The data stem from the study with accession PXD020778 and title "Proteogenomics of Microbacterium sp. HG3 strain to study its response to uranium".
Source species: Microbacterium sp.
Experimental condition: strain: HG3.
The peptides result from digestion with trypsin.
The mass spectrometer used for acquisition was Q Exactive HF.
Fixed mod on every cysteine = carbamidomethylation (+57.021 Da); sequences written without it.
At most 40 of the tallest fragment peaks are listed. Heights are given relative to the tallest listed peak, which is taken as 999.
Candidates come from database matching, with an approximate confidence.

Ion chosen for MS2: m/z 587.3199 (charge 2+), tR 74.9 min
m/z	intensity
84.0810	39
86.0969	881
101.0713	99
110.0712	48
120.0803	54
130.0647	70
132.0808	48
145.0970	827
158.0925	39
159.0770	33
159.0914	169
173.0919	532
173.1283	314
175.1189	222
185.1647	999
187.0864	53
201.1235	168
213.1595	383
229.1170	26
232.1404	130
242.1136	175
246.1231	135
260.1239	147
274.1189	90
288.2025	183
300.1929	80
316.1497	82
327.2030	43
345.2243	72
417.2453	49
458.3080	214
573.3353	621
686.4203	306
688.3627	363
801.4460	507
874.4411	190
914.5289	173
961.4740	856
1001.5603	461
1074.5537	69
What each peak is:
175.1189 y1
288.2025 y2
417.2453 y3
573.3353 y5
688.3627 y6
874.4411 y7
961.4740 y8
1074.5537 y9
213.1595 b2
300.1929 b3
158.0925 y1-NH3
185.1647 a2
173.1283 int(LS-CO)
201.1235 int(LS)
229.1170 int(VE)
246.1231 int(SW-CO)
274.1189 int(SW)
86.0969 imm L/I
159.0914 imm W
Possible peptides:
- VLSWDGVELR - high
Matched intensity: 59%
Backbone bonds with an ion: 8 of 9
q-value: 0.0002
Measured neutral mass: 1172.625 Da